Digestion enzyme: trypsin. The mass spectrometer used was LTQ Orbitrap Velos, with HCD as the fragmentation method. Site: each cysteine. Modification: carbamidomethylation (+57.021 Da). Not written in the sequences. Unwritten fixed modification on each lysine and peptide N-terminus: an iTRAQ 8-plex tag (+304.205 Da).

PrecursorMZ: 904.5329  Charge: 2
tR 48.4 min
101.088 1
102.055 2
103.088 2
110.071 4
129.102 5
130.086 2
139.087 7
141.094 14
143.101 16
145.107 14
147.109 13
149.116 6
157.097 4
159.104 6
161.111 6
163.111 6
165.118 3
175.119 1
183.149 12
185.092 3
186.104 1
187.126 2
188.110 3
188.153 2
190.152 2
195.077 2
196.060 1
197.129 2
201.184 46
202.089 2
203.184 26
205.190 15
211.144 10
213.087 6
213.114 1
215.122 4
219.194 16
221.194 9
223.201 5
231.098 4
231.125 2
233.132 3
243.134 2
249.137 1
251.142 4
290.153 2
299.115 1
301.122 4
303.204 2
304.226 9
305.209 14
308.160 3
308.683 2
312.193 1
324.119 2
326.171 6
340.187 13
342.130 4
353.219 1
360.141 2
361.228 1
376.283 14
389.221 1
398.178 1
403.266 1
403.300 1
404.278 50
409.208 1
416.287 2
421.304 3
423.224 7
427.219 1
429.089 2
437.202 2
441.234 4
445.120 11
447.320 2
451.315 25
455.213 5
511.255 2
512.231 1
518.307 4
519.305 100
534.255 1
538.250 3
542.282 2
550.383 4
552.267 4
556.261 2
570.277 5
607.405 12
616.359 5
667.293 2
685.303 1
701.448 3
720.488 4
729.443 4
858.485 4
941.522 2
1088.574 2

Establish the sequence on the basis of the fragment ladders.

Precursor m/z = 904.5329, charge = 2+, neutral mass = 1807.051 Da.

y series, reading in from the C-terminus, initial value water plus a proton (19.018):
y1 451.315: +432.297 = K(+304.21)
y2 550.383: +99.068 = V
y3 607.405: +57.022 = G
y4 720.488: +113.083 = L/I
Gap from the last y ion to MH+: 1087.57 = an open gap

From a start of one proton (1.007), the b ions read from the N-terminal end:
b1 404.278: +403.271 = V with the terminal +304.21
b2 519.305: +115.027 = D
b3 616.359: +97.054 = P
b4 729.443: +113.084 = L/I
b5 858.485: +129.042 = E
b7 1088.574: +230.089 = perhaps E + T, or M + V (order unknown)

These steps get as far as VDPLE<gap 230.089>LGVK, leaving the gaps open. Any L could be I.

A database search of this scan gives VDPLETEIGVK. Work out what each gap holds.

230.089 = TE (calculated 230.090)
Whole peptide: calculated 1807.055 Da, measured 1807.051.

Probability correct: 99%
Explained peaks:
451.315,y_1
550.383,y_2
607.405,y_3
720.488,y_4
404.278,b_1
519.305,b_2
616.359,b_3
729.443,b_4
858.485,b_5
1088.574,b_7
941.522,b_6-H2O
376.283,a_1
701.448,a_4
326.171,internal-DPL
340.187,internal-PLE
342.130,internal-ETE-H2O
360.141,internal-ETE
441.234,internal-PLET
455.213,internal-DPLE
570.277,internal-PLETE
102.055,immonium E
305.209,tag ion